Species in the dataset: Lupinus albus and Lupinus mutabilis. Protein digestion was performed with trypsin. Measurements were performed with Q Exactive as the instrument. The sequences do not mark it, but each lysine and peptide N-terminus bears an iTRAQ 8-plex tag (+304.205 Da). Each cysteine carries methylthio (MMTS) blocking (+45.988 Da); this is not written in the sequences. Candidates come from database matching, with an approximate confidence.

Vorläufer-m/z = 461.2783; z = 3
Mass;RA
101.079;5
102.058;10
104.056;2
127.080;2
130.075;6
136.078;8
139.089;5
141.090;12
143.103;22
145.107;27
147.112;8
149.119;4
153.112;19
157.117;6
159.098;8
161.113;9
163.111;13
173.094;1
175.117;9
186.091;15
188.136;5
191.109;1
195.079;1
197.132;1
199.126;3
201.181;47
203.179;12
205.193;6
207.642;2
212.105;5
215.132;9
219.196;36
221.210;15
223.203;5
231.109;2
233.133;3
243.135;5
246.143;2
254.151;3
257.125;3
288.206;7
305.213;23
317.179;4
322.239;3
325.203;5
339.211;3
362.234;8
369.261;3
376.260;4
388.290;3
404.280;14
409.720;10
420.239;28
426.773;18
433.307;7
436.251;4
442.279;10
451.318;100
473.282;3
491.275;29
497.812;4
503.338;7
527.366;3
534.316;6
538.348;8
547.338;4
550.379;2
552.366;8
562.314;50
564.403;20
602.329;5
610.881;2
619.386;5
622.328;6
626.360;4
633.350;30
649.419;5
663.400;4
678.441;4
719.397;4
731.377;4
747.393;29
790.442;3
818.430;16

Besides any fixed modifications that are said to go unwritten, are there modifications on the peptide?
None.

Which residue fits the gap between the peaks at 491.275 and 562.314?
The difference is 71.039, which corresponds to alanine (A), residue mass 71.037.

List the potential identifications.
DAAANAIK
Match confidence: high, 99%

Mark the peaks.
257.13: int(AAN), 305.21: whole tag, 420.24: b(1)+, 433.31: y(1)-H2O+, 451.32: y(1)+, 473.28: y(7)-NH3++, 491.28: b(2)+, 534.32: a(3)+, 562.31: b(3)+, 564.40: y(2)+, 633.35: b(4)+, 719.40: a(5)+, 747.39: b(5)+, 818.43: b(6)+

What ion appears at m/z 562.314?
m/z 562.314 = b(3)+; the first 3 residues (DAA), charge 1+.

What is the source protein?
Glycosyltransferase (LLUT_LOCUS3961, A0AAV1W0Z3, Lupinus luteus), residues 439 to 446.

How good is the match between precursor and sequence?
Since the calculated m/z is 461.2802, the error works out to -4.0 ppm.

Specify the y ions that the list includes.
y1 and y2.